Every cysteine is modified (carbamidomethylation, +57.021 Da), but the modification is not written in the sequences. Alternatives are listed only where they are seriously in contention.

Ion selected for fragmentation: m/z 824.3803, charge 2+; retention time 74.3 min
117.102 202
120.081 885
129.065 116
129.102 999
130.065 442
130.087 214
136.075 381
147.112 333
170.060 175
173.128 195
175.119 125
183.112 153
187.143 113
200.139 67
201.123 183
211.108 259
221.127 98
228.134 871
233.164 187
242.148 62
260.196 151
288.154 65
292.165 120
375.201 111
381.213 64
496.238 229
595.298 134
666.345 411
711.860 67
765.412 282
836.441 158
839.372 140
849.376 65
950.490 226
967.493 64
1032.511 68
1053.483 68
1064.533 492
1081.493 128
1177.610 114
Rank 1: VQFSDVDYVETW[Dioxidation]K - outside chance, 35% / another sequence or form - favoured, 65%
Annotation:
F immonium 120.081
y1-H2O 129.102
y1-NH3 130.087
Y immonium 136.075
y1 147.112
a2 200.139
b2-NH3 211.108
b2 228.134
b3 375.201
b9 1053.483

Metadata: The sample analysed here came from Nasonia vitripennis. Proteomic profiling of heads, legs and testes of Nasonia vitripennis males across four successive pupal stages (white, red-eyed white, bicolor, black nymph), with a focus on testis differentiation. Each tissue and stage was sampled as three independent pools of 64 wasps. Proteins were proteolysed with trypsin. Data were collected on Q Exactive HF.